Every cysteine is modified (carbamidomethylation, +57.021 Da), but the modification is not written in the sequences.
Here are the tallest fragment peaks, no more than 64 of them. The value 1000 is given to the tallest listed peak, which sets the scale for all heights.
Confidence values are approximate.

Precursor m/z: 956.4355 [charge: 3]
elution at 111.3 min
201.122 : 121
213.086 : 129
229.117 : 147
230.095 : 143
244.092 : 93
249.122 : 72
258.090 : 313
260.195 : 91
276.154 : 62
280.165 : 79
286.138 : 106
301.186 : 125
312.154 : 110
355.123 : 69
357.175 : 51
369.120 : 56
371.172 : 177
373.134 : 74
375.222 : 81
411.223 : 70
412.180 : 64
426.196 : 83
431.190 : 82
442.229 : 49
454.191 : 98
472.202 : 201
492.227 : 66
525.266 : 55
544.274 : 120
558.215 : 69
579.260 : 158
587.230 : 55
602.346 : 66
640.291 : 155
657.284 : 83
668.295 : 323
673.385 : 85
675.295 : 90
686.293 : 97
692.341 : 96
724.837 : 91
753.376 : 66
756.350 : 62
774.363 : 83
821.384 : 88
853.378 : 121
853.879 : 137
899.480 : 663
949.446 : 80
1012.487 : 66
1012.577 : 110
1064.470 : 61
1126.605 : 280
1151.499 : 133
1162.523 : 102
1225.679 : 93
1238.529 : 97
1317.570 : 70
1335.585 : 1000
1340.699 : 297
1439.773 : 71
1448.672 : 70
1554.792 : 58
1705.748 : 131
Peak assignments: 249.122 a2, 276.154 y2, 312.154 int(PDV), 355.123 int(DQE-H2O), 371.172 int(PCL), 373.134 int(DQE), 411.223 int(PDVV), 492.227 y4, 558.215 b5-H2O, 579.260 y5, 657.284 b6-H2O, 668.295 y12²⁺, 675.295 b6, 692.341 y6, 724.837 y13²⁺, 756.350 b7-H2O, 774.363 b7, 821.384 y7, 853.378 y15²⁺, 853.879 y15²⁺ M+1, 949.446 y8, 1064.470 y9, 1151.499 y10, 1162.523 b11, 1238.529 y11, 1317.570 y12-H2O, 1335.585 y12, 1448.672 y13, 1705.748 y15
Peptide call: EFSPDVVTSAEPCLPSSDQELSSEEK - 99%
Formula: C120H187N29O50S
Calculated mass: 2866.2702 Da
Precursor error: +5.0 ppm
Share of listed intensity explained: 46%
Likely also present: VEGADVDVNLPEANIDIK/2 at m/z 955.99, with 229.117 b2, 260.195 y2, 286.138 b3, 357.175 b4, 375.222 y3, 472.202 b5, 602.346 y5, 673.385 y6, 686.293 b7, 899.480 y8, 1012.487 b10, 1126.605 y10, 1225.679 y11, 1340.699 y12, 1439.773 y13, 1554.792 y14

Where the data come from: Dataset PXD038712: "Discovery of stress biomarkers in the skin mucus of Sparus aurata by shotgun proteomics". Species sampled: Sparus aurata. The digest was prepared with trypsin. Recorded on Q Exactive.